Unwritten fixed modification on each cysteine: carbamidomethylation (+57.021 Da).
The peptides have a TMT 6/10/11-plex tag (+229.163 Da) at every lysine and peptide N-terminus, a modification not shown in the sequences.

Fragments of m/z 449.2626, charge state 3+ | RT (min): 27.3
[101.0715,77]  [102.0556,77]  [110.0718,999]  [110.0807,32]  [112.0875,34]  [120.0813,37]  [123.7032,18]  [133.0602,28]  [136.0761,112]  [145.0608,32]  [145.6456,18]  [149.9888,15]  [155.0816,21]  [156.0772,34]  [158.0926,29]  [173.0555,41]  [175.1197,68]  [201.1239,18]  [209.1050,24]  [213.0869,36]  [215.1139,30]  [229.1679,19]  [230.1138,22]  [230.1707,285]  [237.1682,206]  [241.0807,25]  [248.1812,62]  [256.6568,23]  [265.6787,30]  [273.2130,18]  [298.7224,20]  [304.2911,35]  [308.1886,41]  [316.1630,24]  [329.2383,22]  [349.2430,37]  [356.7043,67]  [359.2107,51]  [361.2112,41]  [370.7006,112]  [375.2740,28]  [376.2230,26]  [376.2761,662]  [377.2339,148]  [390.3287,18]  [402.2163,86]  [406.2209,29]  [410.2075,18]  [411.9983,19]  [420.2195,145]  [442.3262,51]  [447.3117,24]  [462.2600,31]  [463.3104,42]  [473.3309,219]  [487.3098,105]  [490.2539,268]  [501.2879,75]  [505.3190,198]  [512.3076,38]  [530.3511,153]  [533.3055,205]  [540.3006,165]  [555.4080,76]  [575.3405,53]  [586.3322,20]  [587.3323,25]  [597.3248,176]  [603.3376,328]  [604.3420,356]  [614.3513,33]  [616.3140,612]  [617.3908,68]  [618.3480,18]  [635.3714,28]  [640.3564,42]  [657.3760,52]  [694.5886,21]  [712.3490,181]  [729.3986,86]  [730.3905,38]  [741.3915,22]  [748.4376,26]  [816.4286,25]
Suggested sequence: GDVDISGPK (almost certain, 99%)
Mods: only the fixed ones
Monoisotopic mass: 1344.7655 Da
Precursor mass error: +0.4 ppm
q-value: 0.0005
Residues whose order the peaks leave open: G1-D2
What each peak is:
ion	m/z
y1+	376.2761
y2+	473.3309
y2++	237.1682
y3+	530.3511
y3++	265.6787
b2+	402.2163
b3+	501.2879
b4+	616.3140
b5+	729.3986
b6+	816.4286
cleaved tag	230.1707

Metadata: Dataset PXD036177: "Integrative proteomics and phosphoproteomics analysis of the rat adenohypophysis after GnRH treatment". Sample organism: Rattus norvegicus. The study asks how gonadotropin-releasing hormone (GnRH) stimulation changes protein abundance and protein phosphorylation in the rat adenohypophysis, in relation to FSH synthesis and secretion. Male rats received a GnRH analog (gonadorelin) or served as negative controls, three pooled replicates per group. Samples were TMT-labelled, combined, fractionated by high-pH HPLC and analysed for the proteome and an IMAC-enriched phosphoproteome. Experimental condition: material: adenohypophysis; multiplexed conditions: negative control and GnRH (gonadorelin) treated. The peptides come from proteins digested with trypsin. Instrument: Q Exactive HF; fragmentation: HCD.